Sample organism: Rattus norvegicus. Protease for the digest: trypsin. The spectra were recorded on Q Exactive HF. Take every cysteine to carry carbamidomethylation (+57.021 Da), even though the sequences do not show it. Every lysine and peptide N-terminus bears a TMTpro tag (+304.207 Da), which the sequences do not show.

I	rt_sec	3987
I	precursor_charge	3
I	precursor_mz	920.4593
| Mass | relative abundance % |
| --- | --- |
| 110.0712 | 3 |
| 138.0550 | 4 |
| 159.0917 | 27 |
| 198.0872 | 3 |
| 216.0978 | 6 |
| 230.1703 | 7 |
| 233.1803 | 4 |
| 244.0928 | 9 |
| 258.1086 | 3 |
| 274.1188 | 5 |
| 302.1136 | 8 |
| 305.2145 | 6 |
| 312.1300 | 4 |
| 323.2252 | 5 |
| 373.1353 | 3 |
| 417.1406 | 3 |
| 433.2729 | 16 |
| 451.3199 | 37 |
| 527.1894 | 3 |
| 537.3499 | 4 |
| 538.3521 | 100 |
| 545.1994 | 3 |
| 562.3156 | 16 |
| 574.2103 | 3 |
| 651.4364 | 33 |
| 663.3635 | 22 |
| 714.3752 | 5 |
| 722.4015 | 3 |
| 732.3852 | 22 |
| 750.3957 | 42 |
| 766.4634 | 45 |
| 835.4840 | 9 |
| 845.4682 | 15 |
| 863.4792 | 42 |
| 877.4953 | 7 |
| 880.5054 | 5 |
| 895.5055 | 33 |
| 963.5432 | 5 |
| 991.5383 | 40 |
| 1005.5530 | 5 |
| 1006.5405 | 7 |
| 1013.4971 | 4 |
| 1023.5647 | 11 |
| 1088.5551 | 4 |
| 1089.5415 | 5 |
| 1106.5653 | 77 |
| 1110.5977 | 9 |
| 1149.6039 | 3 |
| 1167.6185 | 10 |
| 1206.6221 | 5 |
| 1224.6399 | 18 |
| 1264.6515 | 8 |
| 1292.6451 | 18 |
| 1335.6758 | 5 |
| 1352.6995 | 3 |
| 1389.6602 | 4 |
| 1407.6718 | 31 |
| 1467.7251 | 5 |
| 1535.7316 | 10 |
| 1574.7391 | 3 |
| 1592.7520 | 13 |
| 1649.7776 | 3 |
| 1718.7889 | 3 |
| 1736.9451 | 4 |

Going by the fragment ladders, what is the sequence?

The precursor at m/z 920.4593, charge 3+, has a neutral mass of 2758.356 Da.

From a start of water plus a proton (19.018), the y ions read from the C-terminal end:
y1 451.3199: +432.3021 = K(+304.21)
y2 538.3521: +87.0322 = S
y3 651.4364: +113.0843 = L/I
y4 766.4634: +115.0270 = D
y5 895.5055: +129.0421 = E
y6 1023.5647: +128.0592 = Q
y7 1110.5977: +87.0330 = S
y8 1167.6185: +57.0208 = G
y9 1224.6399: +57.0214 = G
y10 1352.6995: +128.0596 = Q
y11 1467.7251: +115.0256 = D
Gap between the last y ion and the whole peptide (MH+): 1291.64 = an unassigned stretch

b series from the N-terminal end, starting value H+ (1.007):
b1 433.2729: +432.2656 = Q with the terminal +304.21
b2 562.3156: +129.0427 = E
b3 663.3635: +101.0479 = T
b4 750.3957: +87.0322 = S
b5 863.4792: +113.0835 = L/I
b6 991.5383: +128.0591 = Q
b7 1106.5653: +115.0270 = D
b8 1292.6451: +186.0798 = W
b9 1407.6718: +115.0267 = D
b10 1535.7316: +128.0598 = Q
b11 1592.7520: +57.0204 = G
b12 1649.7776: +57.0256 = G

Record: peptide QETSLQDWDQGGSQEDISK, matched; mass 2758.354 Da, calculated. The ladders do not distinguish L from I.

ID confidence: very strong, 99%
Marked peaks:
451.3199 → y1 +K
538.3521 → y2 +S
651.4364 → y3 +I
766.4634 → y4 +D
895.5055 → y5 +E
1023.5647 → y6 +Q
1110.5977 → y7 +S
1167.6185 → y8 +G
1224.6399 → y9 +G
1352.6995 → y10 +Q
1467.7251 → y11 +D
433.2729 → b1 +Q
562.3156 → b2 +E
663.3635 → b3 +T
750.3957 → b4 +S
863.4792 → b5 +L
991.5383 → b6 +Q
1106.5653 → b7 +D
1292.6451 → b8 +W
1407.6718 → b9 +D
1535.7316 → b10 +Q
1592.7520 → b11 +G
1649.7776 → b12 +G
877.4953 → y5-H2O
1005.5530 → y6-H2O
1006.5405 → y6-NH3
1149.6039 → y8-H2O
1206.6221 → y9-H2O
1335.6758 → y10-NH3
732.3852 → b4-H2O
845.4682 → b5-H2O
1088.5551 → b7-H2O
1089.5415 → b7-NH3
1389.6602 → b9-H2O
1574.7391 → b11-H2O
1718.7889 → b13-H2O
722.4015 → a4
835.4840 → a5
963.5432 → a6
1264.6515 → a8
198.0872 → internal SQ-H2O
216.0978 → internal SQ
244.0928 → internal QD
258.1086 → internal QE
274.1188 → internal DW-CO
302.1136 → internal DW
373.1353 → internal QED
417.1406 → internal DWD
545.1994 → internal QDWD
159.0917 → imm. W
305.2145 → intact tag